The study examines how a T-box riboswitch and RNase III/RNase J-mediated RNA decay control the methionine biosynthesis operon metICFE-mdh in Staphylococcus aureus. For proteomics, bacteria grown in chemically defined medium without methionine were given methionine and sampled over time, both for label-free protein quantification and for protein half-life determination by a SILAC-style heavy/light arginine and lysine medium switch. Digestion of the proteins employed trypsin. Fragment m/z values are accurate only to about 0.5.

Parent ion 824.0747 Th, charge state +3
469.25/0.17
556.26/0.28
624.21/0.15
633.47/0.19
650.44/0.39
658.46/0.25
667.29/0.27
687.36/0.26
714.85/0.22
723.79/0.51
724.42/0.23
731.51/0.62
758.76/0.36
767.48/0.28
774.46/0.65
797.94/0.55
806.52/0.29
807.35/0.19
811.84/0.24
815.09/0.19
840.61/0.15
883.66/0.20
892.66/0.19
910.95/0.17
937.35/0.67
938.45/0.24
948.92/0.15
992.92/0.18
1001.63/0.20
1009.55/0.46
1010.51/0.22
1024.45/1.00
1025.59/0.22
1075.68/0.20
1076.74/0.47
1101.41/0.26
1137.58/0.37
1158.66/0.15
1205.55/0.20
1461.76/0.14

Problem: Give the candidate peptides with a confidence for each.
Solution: K[Label:13C(6)15N(2)]NTQGIETEPVQLSYSMSAQDK[Label:13C(6)15N(2)], 99%

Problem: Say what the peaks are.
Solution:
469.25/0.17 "y4"
556.26/0.28 "y5"
624.21/0.15 "none"
633.47/0.19 "y11^2+"
650.44/0.39 "b6"
658.46/0.25 "b12-H2O^2+"
667.29/0.27 "b12^2+"
687.36/0.26 "y6"
714.85/0.22 "b13-H2O^2+"
723.79/0.51 "b13^2+"
724.42/0.23 "none"
731.51/0.62 "y13^2+"
758.76/0.36 "none"
767.48/0.28 "b14^2+"
774.46/0.65 "y7"
797.94/0.55 "none"
806.52/0.29 "none"
807.35/0.19 "none"
811.84/0.24 "none"
815.09/0.19 "none"
840.61/0.15 "none"
883.66/0.20 "b16-H2O^2+"
892.66/0.19 "b16^2+"
910.95/0.17 "y16^2+"
937.35/0.67 "y8"
938.45/0.24 "y8 M+1"
948.92/0.15 "b17-H2O^2+"
992.92/0.18 "none"
1001.63/0.20 "b18^2+"
1009.55/0.46 "b9"
1010.51/0.22 "b9 M+1"
1024.45/1.00 "y9"
1025.59/0.22 "y9 M+1"
1075.68/0.20 "none"
1076.74/0.47 "none"
1101.41/0.26 "none"
1137.58/0.37 "y10"
1158.66/0.15 "b21^2+ or y21-H2O^2+"
1205.55/0.20 "b11"
1461.76/0.14 "y13"

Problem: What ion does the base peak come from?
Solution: The peak at m/z 1024.45 is y9: the last 9 residues (SYSMSAQDK), charge 1+.